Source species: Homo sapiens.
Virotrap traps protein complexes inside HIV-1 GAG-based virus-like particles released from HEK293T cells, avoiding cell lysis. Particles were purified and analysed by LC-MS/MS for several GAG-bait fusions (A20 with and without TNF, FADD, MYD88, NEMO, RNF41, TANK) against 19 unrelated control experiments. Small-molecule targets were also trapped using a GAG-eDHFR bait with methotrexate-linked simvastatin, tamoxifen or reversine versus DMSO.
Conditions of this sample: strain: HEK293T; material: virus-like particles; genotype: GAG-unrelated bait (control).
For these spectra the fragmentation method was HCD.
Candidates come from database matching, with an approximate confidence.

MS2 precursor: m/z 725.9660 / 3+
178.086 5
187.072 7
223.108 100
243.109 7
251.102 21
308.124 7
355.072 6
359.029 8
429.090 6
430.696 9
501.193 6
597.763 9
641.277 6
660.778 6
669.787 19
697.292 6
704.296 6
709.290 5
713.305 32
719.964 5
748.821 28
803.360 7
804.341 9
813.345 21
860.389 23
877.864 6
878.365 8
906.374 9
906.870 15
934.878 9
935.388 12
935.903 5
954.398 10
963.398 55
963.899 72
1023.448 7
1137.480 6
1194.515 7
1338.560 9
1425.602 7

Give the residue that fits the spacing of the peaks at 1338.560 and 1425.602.
A gap of 87.042 fits serine (S), residue mass 87.032.

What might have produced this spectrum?
SYGGGEEASGSGGGYGGGSGKSSHS
Match probability: 99%
Alternative assignments: -

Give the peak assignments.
[(243.11, "y2"), (803.36, "y9"), (860.39, "y10"), (430.70, "y10^2"), (1023.45, "y11"), (1137.48, "y13"), (1194.52, "y14"), (597.76, "y14^2"), (641.28, "y15^2"), (1338.56, "y16"), (669.79, "y16^2"), (1425.60, "y17"), (713.31, "y17^2"), (748.82, "y18^2"), (813.35, "y19^2"), (877.86, "y20^2"), (906.37, "y21^2"), (934.88, "y22^2"), (963.40, "y23^2"), (251.10, "b2"), (308.12, "b3"), (660.78, "y16-18^2"), (704.30, "y17-18^2"), (804.34, "y19-18^2"), (954.40, "y23-18^2"), (223.11, "a2"), (719.96, "parent-18^3"), (187.07, "int. GE"), (878.37, "y20^2+i"), (906.87, "y21^2+i"), (935.39, "y22^2+i"), (963.90, "y23^2+i")]